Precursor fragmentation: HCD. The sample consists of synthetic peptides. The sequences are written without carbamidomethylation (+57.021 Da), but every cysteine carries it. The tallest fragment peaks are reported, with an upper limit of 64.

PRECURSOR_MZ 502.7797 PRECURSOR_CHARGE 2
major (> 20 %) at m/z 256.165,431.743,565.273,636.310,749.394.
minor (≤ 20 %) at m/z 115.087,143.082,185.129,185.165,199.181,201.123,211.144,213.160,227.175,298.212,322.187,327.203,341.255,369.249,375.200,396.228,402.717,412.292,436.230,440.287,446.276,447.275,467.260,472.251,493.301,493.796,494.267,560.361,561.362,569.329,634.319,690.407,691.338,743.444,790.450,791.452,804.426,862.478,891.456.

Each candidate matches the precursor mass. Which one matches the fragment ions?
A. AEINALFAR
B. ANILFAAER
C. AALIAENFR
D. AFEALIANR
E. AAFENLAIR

C.

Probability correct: 99%
Labelled peaks:
636.310 y5
256.165 b3
749.394 y6
431.743 y7(2+)
565.273 y4
369.249 b4
341.255 a4
862.478 y7
199.181 internal-LI-CO
143.082 b2
227.175 internal-LI
375.200 y6(2+)
436.230 y3
440.287 b5
115.087 a2
298.212 internal-ALI
467.260 y8(2+)
412.292 a5
494.267 prec-NH3(2+)
322.187 y2
185.129 internal-AL
569.329 b6